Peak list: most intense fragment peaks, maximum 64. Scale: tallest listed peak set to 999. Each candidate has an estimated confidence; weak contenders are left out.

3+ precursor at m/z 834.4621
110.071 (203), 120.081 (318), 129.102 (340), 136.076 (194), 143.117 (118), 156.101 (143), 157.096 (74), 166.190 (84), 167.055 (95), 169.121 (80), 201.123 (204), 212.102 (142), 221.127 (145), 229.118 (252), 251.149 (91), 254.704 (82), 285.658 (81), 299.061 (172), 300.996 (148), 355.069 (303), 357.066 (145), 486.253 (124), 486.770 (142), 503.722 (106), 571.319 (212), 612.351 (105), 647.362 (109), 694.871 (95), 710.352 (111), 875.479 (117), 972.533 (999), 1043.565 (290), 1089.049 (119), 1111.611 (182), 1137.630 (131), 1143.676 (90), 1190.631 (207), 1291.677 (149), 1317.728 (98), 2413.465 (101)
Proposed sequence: VETGVIKPGMVVTFAPANITTEVK
How sure: 90%
Formula: C113H189N27O34S
Theoretical neutral mass: 2500.3611 Da
Precursor error: +1.3 ppm
Measured neutral mass: 2500.364 Da
Peak assignments:
| m/z | ion |
|---|---|
| 972.533 | y9 |
| 129.102 | y1-H2O |
| 120.081 | imm(F) |
| 1043.565 | y10 |
| 229.118 | b2 |
| 1190.631 | y11 |
| 201.123 | a2 |
| 1111.611 | b11 |
| 1291.677 | y12 |
| 486.770 | y9²⁺ |
| 486.253 | b5 |
| 875.479 | y8 |
| 647.362 | b13-H2O²⁺ |
| 157.096 | int GV |

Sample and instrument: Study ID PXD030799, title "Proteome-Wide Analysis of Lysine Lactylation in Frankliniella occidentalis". Sampled organism(s): Frankliniella sp. BIOUG14947-G11. Sample conditions: material: whole insect; extract: anti-lactyllysine immunoaffinity enrichment. Proteolysis was carried out with trypsin. Which instrument and fragmentation? Q Exactive HF and HCD.